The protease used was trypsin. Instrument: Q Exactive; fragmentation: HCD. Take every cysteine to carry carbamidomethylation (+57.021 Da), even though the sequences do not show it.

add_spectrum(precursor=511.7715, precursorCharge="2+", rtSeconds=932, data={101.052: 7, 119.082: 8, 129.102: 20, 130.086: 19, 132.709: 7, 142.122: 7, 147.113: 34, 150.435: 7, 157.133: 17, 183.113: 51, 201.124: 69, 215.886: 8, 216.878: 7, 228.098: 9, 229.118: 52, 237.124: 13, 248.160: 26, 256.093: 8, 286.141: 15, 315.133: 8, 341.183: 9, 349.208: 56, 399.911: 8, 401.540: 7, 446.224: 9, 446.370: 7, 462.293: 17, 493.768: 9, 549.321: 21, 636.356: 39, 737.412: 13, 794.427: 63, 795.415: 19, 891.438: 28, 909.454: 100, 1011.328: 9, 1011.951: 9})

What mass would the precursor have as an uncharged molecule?
Neutral mass = 2 × (m/z − 1.00728) = 1021.528 Da.

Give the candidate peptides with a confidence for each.
1. LDGTSSLTTK (0.99)

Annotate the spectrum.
{"909.454": "y9", "201.124": "a2", "794.427": "y8", "349.208": "y3", "229.118": "b2", "636.356": "y6", "147.113": "y1", "891.438": "y9-H2O", "248.160": "y2", "549.321": "y5", "129.102": "y1-H2O", "130.086": "y1-NH3", "462.293": "y4", "286.141": "b3", "446.224": "y9-H2O^2"}

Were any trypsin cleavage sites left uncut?
No missed sites.

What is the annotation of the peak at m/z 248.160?
m/z 248.160 is identified as y2, representing the last 2 residues (TK), charge 1+.

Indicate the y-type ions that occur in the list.
y1, y2, y3, y4, y5, y6, y8 and y9.

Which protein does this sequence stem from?
Apolipoprotein B-100 isoform X1 (apobb.1, A0A1S3M8X5), residues 3070 to 3079; the same sequence is also encoded elsewhere (other genes: 1).